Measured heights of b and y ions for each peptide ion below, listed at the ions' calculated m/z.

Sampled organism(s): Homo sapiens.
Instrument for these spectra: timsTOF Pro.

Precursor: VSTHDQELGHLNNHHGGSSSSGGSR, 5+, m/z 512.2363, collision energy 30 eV
376.194 75 y4
399.175 63 b7^2
425.214 87 b4
463.226 70 y5
540.241 100 b5
668.300 36 b6
670.788 66 y14^2
723.342 17 b13^2
724.322 29 y8
781.344 71 y9
791.871 71 b14^2
797.342 90 b7
838.365 91 y10
860.401 93 b15^2
910.427 76 b8
967.448 61 b9
1112.483 52 y12

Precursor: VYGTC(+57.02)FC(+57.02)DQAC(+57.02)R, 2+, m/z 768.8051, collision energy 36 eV
320.160 35 b3
406.187 40 y3
534.245 54 y4
581.239 100 b5
649.272 56 y5
809.303 50 y6
956.371 10 y7
1116.402 33 y8
1217.450 30 y9
1274.471 21 y10

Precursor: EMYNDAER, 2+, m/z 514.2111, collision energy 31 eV
304.162 49 y2
375.199 65 y3
490.226 70 y4
604.269 100 y5
767.332 80 y6
898.372 20 y7

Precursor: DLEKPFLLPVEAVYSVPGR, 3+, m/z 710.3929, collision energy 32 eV
329.193 20 y3
339.682 12 y6^2
358.161 5 b3
422.234 12 b7^2
424.735 10 y8^2
428.262 33 y4
478.776 12 b8^2
486.256 8 b4
489.256 10 y9^2
515.294 51 y5
527.303 7 b9^2
576.837 14 b10^2
587.317 52 y11^2
641.358 15 b11^2
643.859 7 y12^2
676.877 12 b12^2
678.357 100 y6
726.411 12 b13^2
730.377 10 b6
777.425 32 y7
807.943 8 b14^2
822.461 13 y15^2
843.461 30 b7
848.462 32 y8
886.509 13 y16^2
951.030 9 y17^2
956.545 54 b8
977.505 25 y9
1053.598 8 b9
1076.573 12 y10
1152.666 8 b10
1173.626 11 y11
1281.709 7 b11
1352.746 6 b12
1451.814 8 b13

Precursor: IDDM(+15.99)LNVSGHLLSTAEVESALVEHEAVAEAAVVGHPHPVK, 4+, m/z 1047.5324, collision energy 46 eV
343.234 62 y3
491.181 64 b4
577.346 72 y5
771.426 54 y7
870.494 40 y8
988.521 100 y19^2
1188.619 75 y23^2

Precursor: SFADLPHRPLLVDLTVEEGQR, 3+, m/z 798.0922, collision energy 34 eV
303.178 47 y2
359.180 52 y6^2
409.704 60 y7^2
421.172 56 b4
489.242 74 y4
534.256 39 b5
567.806 56 b10^2
573.293 42 y10^2
618.284 61 y5
624.348 42 b11^2
673.883 41 b12^2
717.353 48 y6
731.396 43 b13^2
787.938 45 b14^2
812.954 42 y14^2
818.400 57 y7
838.462 57 b15^2
924.469 34 b8
930.010 100 y16^2
931.484 16 y8
952.517 35 b17^2
986.552 48 y17^2
1046.511 37 y9
1079.584 55 y19^2
1145.580 23 y10

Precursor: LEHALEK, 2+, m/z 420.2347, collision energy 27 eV
276.155 28 y2
380.193 33 b3
389.239 100 y3
451.230 35 b4
460.277 34 y4
564.314 34 b5
597.336 59 y5
693.357 23 b6
726.378 50 y6

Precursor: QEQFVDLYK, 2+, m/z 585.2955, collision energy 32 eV
310.176 100 y2
386.167 41 b3
423.260 40 y3
538.287 37 y4
637.356 45 y5
747.331 39 b6
784.424 43 y6
912.483 38 y7

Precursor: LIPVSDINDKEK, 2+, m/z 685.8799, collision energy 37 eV
227.175 100 b2
404.250 30 y3
633.320 42 y5
861.431 71 y7
948.463 47 y8
1047.532 7 y9
1144.584 22 y10

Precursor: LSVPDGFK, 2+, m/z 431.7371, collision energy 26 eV
294.181 46 y2
351.203 55 y3
466.230 32 y4
563.282 100 y5
662.351 16 y6
749.383 33 y7

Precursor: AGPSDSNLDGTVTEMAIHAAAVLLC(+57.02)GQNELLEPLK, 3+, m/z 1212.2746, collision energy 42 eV
357.250 67 y3
486.292 60 y4
599.376 60 y5
629.253 34 b7
712.460 19 y6
742.337 32 b8
857.364 30 b9
898.910 42 b18^2
934.428 42 b19^2
969.947 77 b20^2
1005.465 42 b21^2
1045.077 33 y19^2
1055.000 100 b22^2
1111.542 4 b23^2
1114.501 38 b12
1140.626 26 y10
1168.084 48 b24^2

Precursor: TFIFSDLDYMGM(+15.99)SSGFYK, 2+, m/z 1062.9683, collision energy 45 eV
249.123 92 b2
362.207 65 b3
457.245 60 y3
509.276 36 b4
514.266 69 y4
596.308 52 b5
601.298 55 y5
688.330 83 y6
711.335 99 b6
824.419 44 b7
835.365 40 y7
892.387 100 y8
939.446 55 b8
1023.427 85 y9
1102.509 46 b9
1186.491 20 y10
1233.550 34 b10
1290.571 33 b11
1301.518 19 y11
1529.629 48 y13
1616.661 38 y14